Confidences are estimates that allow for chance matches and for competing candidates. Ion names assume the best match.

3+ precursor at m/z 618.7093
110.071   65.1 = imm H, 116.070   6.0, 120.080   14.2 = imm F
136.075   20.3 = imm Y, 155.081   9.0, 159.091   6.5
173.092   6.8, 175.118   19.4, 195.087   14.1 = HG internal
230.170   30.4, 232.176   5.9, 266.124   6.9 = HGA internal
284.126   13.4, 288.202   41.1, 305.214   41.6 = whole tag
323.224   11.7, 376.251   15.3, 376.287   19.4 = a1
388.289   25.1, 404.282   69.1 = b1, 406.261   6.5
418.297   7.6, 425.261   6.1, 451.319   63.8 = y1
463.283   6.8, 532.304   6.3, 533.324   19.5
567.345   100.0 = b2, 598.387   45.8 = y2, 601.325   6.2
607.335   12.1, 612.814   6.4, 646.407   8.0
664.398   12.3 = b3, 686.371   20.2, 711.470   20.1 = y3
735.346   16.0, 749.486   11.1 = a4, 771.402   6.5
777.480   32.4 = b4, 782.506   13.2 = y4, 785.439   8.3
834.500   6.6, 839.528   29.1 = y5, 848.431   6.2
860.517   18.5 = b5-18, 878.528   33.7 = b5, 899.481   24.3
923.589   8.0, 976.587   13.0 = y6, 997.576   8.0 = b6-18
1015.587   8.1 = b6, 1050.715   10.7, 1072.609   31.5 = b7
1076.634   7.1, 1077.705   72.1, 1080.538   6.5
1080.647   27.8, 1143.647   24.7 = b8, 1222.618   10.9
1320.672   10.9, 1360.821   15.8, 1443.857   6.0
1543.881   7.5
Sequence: (+304.21)-VYPLTHGALFK(+304.21) (prob. 99%)
Molecular formula: C77[13C]14H142N16[15N]4O20 | Backbone bonds with an ion: 10 of 10 | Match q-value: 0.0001 | Source protein: CKLF-like MARVEL transmembrane domain-containing protein 7 (Cmtm7, Q9ESD6) | Residues: 31-41 | Species: Mus musculus | Observed mass: 1853.106 Da
Looks chimeric with: (+304.21)-VELK(+304.21)PGETLNVNFHLR [z=4] - y1 = 175.118 | y2 = 288.202 | y3 = 425.261 | b2 = 533.324 | b3 = 646.407 | y5 = 686.371 | y6 = 785.439 | y7 = 899.481

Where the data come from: Organism: Mus musculus. Experimental condition: material: chondrocytes; extract: total protein (unenriched); fraction: 12. Digestion of the proteins employed trypsin. Spectra were acquired on Orbitrap Fusion Lumos.